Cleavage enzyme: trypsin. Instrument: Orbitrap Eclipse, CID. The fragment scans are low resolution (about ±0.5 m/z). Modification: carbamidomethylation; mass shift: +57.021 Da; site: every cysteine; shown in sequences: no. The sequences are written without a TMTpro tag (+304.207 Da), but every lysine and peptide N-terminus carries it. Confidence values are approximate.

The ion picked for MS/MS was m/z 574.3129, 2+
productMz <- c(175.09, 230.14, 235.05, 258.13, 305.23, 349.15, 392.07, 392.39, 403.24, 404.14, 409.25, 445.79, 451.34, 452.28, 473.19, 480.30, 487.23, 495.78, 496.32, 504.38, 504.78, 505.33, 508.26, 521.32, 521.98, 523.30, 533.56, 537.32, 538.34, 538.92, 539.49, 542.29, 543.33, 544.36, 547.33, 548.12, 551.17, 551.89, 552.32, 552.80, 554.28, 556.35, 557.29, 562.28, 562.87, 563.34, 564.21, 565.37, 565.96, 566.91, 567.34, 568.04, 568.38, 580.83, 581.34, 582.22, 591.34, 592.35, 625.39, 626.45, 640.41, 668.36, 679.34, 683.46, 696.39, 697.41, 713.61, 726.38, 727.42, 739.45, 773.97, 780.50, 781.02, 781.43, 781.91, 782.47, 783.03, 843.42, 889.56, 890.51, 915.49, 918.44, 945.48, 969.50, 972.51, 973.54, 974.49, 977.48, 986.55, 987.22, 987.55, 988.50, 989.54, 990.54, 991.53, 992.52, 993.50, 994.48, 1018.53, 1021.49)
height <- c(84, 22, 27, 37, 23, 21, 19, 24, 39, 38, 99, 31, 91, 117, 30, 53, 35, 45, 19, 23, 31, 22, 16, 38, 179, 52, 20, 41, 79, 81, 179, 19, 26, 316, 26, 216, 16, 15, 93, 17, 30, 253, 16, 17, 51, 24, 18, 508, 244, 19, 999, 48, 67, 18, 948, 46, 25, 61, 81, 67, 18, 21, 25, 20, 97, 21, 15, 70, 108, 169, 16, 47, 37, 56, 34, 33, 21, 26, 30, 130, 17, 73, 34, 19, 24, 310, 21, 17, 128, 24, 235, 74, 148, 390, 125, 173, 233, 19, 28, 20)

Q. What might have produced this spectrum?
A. FDTAPHR
Match confidence: good

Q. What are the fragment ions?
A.
mz,ion
175.09,y1
409.25,y3
452.28,b1
480.30,y4
563.34,y5-H2O
565.37,p-H2O²⁺
567.34,b2
581.34,y5
582.22,y5 13C
668.36,b3
679.34,y6-NH3
696.39,y6
697.41,y6 13C
739.45,b4
973.54,b6
974.49,b6 13C

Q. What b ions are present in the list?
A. b1, b2, b3, b4 and b6.

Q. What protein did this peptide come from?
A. N-acetylmuramoyl-L-alanine amidase (KY5_7686c, A0A291QMJ0), residues 625 to 631.

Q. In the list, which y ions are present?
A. y1, y3, y4, y5 and y6.